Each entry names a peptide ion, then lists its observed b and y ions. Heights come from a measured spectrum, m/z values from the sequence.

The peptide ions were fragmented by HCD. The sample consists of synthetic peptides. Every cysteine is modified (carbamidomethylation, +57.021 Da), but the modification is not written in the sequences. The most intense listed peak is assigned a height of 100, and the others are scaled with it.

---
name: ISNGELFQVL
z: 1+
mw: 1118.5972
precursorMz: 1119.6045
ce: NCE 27
data:
  - [132.102, 2, "y1"]
  - [231.170, 1, "y2"]
  - [315.166, 1, "b3"]
  - [359.229, 9, "y3"]
  - [372.188, 3, "b4"]
  - [501.230, 49, "b5"]
  - [506.297, 10, "y4"]
  - [614.314, 40, "b6"]
  - [619.381, 8, "y5"]
  - [761.383, 39, "b7"]
  - [805.445, 2, "y7"]
  - [889.441, 79, "b8"]
  - [919.488, 6, "y8"]
  - [988.510, 100, "b9"]
  - [1006.520, 3, "y9"]

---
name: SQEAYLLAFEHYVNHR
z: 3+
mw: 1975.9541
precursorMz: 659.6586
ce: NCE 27
data:
  - [175.119, 6, "y1"]
  - [216.098, 66, "b2"]
  - [312.178, 3, "y2"]
  - [345.140, 17, "b3"]
  - [413.209, 4, "y6^2+"]
  - [416.178, 8, "b4"]
  - [426.221, 5, "y3"]
  - [477.731, 2, "y7^2+"]
  - [525.289, 5, "y4"]
  - [551.265, 9, "y8^2+"]
  - [579.241, 1, "b5"]
  - [586.783, 20, "y9^2+"]
  - [643.325, 31, "y10^2+"]
  - [688.353, 8, "y5"]
  - [692.325, 2, "b6"]
  - [699.867, 31, "y11^2+"]
  - [776.378, 1, "b13^2+"]
  - [781.399, 46, "y12^2+"]
  - [816.918, 57, "y13^2+"]
  - [825.411, 11, "y6"]
  - [881.439, 100, "y14^2+"]
  - [954.454, 7, "y7"]
  - [1101.522, 10, "y8"]
  - [1172.560, 11, "y9"]
  - [1285.644, 4, "y10"]
  - [1398.728, 1, "y11"]

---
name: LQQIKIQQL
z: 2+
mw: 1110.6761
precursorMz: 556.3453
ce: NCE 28
data:
  - [132.102, 6, "y1"]
  - [242.150, 100, "b2"]
  - [260.160, 16, "y2"]
  - [370.208, 34, "b3"]
  - [388.219, 5, "y3"]
  - [426.769, 8, "b7^2+"]
  - [435.774, 3, "y7^2+"]
  - [483.293, 10, "b4"]
  - [490.798, 26, "b8^2+"]
  - [499.803, 7, "y8^2+"]
  - [501.303, 4, "y4"]
  - [611.388, 13, "b5"]
  - [629.398, 28, "y5"]
  - [724.472, 11, "b6"]
  - [742.482, 31, "y6"]
  - [852.530, 32, "b7"]
  - [870.541, 84, "y7"]
  - [980.589, 4, "b8"]
  - [998.599, 3, "y8"]

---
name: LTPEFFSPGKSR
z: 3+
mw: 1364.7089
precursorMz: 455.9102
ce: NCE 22
data:
  - [175.119, 1, "y1"]
  - [215.139, 16, "b2"]
  - [262.151, 1, "y2"]
  - [272.664, 2, "y5^2+"]
  - [316.180, 1, "y6^2+"]
  - [389.714, 1, "y7^2+"]
  - [441.234, 1, "b4"]
  - [447.267, 1, "y4"]
  - [463.248, 7, "y8^2+"]
  - [527.769, 5, "y9^2+"]
  - [544.320, 4, "y5"]
  - [552.790, 1, "b10^2+"]
  - [576.296, 100, "y10^2+"]
  - [588.303, 1, "b5"]
  - [626.820, 4, "y11^2+"]
  - [631.352, 3, "y6"]
  - [778.421, 2, "y7"]
  - [925.489, 3, "y8"]
  - [1054.532, 1, "y9"]

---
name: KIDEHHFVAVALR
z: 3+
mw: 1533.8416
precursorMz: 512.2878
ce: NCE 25
data:
  - [175.119, 11, "y1"]
  - [242.186, 7, "b2"]
  - [288.203, 3, "y2"]
  - [357.213, 9, "b3"]
  - [359.240, 11, "y3"]
  - [380.690, 56, "b6^2+"]
  - [454.225, 91, "b7^2+"]
  - [456.774, 64, "y8^2+"]
  - [458.309, 21, "y4"]
  - [503.759, 67, "b8^2+"]
  - [525.304, 36, "y9^2+"]
  - [529.346, 86, "y5"]
  - [539.277, 28, "b9^2+"]
  - [588.812, 9, "b10^2+"]
  - [589.825, 21, "y10^2+"]
  - [623.315, 41, "b5"]
  - [628.414, 81, "y6"]
  - [647.339, 94, "y11^2+"]
  - [703.881, 100, "y12^2+"]
  - [760.374, 13, "b6"]
  - [775.482, 49, "y7"]
  - [912.541, 8, "y8"]

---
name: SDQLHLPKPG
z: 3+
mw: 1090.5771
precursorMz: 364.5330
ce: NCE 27
data:
  - [173.092, 100, "y2"]
  - [203.066, 12, "b2"]
  - [301.187, 8, "y3"]
  - [324.695, 18, "y6^2+"]
  - [381.237, 10, "y7^2+"]
  - [398.240, 35, "y4"]
  - [445.266, 6, "y8^2+"]
  - [502.780, 21, "y9^2+"]
  - [511.324, 16, "y5"]
  - [581.268, 5, "b5"]
  - [648.383, 12, "y6"]

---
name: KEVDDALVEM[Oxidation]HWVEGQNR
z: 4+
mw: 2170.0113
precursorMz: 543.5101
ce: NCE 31
data:
  - [175.119, 40, "y1"]
  - [258.145, 5, "b2"]
  - [302.146, 5, "y5^2+"]
  - [472.240, 9, "b4"]
  - [474.242, 43, "y4"]
  - [500.253, 5, "b9^2+"]
  - [513.249, 33, "y8^2+"]
  - [586.767, 26, "y9^2+"]
  - [587.267, 48, "b5"]
  - [603.284, 57, "y5"]
  - [651.288, 32, "y10^2+"]
  - [658.304, 100, "b6"]
  - [700.822, 82, "y11^2+"]
  - [702.353, 61, "y6"]
  - [771.388, 61, "b7"]
  - [888.432, 51, "y7"]
  - [1025.491, 16, "y8"]